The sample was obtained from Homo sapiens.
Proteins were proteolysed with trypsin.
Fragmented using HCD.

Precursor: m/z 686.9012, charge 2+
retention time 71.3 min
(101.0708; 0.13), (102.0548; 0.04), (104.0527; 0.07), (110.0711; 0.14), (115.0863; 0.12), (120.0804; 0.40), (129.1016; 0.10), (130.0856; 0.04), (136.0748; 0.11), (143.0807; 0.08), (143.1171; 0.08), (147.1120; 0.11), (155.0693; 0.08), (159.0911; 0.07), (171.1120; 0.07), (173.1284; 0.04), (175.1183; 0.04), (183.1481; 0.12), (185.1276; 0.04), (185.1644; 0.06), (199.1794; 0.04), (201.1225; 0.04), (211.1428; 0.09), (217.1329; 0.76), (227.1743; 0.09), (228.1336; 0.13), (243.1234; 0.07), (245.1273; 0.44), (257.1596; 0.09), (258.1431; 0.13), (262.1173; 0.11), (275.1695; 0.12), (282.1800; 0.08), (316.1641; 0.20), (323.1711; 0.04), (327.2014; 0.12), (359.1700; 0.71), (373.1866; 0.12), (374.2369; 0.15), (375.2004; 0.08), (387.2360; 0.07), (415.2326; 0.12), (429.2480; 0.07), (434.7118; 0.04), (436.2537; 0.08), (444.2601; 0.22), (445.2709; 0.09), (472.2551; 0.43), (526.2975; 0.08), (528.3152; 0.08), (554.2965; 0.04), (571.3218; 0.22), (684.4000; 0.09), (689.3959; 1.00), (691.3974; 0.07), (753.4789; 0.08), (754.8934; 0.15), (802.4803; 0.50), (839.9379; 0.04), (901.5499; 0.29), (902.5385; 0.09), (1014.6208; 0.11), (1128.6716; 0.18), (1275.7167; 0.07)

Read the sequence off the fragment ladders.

The precursor has m/z 686.9012 and charge 2+, which gives a neutral mass of 1371.788 Da.

y series read C-terminus first; origin at water plus a proton (19.018):
y1 147.1120: +128.0942 = K
y2 275.1695: +128.0575 = Q
y3 374.2369: +99.0674 = V
y4 445.2709: +71.0340 = A
y6 689.3959: +244.1250 = possibly F + P, or L/I + M (order not shown)
y7 802.4803: +113.0844 = L/I
y8 901.5499: +99.0696 = V
y9 1014.6208: +113.0709 = L/I
y10 1128.6716: +114.0508 = N
Whole peptide (MH+) minus the last y ion: 244.12 = possibly F + P, or L/I + M (order not shown)

b series read N-terminus first; origin at a proton (1.007):
b2 245.1273: +244.1200 = possibly F + P, or L/I + M (order not shown)
b3 359.1700: +114.0427 = N
b4 472.2551: +113.0851 = L/I
b5 571.3218: +99.0667 = V
b6 684.4000: +113.0782 = L/I

Result: (244.1200 Da)NLVL(244.1250 Da)AVQK, incomplete where a mass is shown. L stands for leucine or isoleucine, which have the same mass.

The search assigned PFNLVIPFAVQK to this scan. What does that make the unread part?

The gap of 244.1200 is PF, calculated 244.121.
The gap of 244.1250 is PF, calculated 244.121.
The peptide's calculated mass is 1371.791 Da.

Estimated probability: 0.99
Peak labels:
689.3959,y6
217.1329,a2
359.1700,b3
802.4803,y7
245.1273,b2
472.2551,b4
120.0804,imm(F)
901.5499,y8
571.3218,b5
444.2601,a4
316.1641,int(PFA)
1128.6716,y10
374.2369,y3
258.1431,y2-NH3
101.0708,imm(Q)
228.1336,int(NL)
415.2326,int(PFAV)
327.2014,int(NLV)
275.1695,y2
183.1481,int(IP-CO)
262.1173,int(FN)
1014.6208,y9
147.1120,y1
129.1016,y1-H2O
257.1596,y2-H2O
211.1428,int(IP)
445.2709,y4
684.4000,b6
143.1171,int(AV-CO)
375.2004,int(FNL)
171.1120,int(AV)
429.2480,int(IPFA)
554.2965,b5-NH3
130.0856,y1-NH3